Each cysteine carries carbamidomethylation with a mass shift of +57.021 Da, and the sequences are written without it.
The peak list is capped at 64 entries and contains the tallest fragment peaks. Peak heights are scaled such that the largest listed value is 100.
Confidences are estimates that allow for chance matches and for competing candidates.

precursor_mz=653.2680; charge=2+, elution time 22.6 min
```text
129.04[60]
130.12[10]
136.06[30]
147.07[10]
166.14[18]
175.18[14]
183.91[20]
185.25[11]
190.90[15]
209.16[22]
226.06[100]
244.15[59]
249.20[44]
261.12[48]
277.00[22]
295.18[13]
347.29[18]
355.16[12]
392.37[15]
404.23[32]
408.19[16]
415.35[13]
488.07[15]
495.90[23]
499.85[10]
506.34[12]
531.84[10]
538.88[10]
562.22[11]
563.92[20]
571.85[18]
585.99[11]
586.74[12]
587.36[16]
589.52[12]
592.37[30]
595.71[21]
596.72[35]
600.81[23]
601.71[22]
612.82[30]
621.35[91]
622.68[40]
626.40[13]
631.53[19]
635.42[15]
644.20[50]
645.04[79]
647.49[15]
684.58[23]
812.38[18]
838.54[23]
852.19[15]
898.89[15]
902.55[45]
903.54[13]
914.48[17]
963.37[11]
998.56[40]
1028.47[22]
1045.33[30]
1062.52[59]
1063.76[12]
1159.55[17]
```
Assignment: DKCSM[Oxidation]FEMNK (60%) or DKCSMFEM[Oxidation]NK (35%)
From protein: DM2 domain-containing protein (BK022_22630, A0A1S1P1F2); Measured neutral mass: 1304.521 Da
Ion assignments under the best match:
y(1)-H2O 129.04
y(1) 147.07
b(2)-H2O 226.06
b(2) 244.15
y(2) 261.12
y(3) 392.37
b(3) 404.23
y(6)(2+) 408.19
y(8)(2+) 531.84
prec-H2O(2+) 644.20
y(7) 902.55
y(7) isotope 903.54
b(7) 914.48
b(8)-NH3 1028.47
b(8) 1045.33
y(8) 1062.52
b(9) 1159.55

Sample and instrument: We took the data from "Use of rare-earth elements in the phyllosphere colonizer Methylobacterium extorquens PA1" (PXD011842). This sample is of Methylorubrum extorquens PA1 origin. Experimental condition: strain: PA1; material: bacterial cells. Proteins were digested with trypsin. The measurements used Orbitrap Fusion as the mass spectrometer and HCD for fragmentation. Fragment tolerance: 0.5 m/z.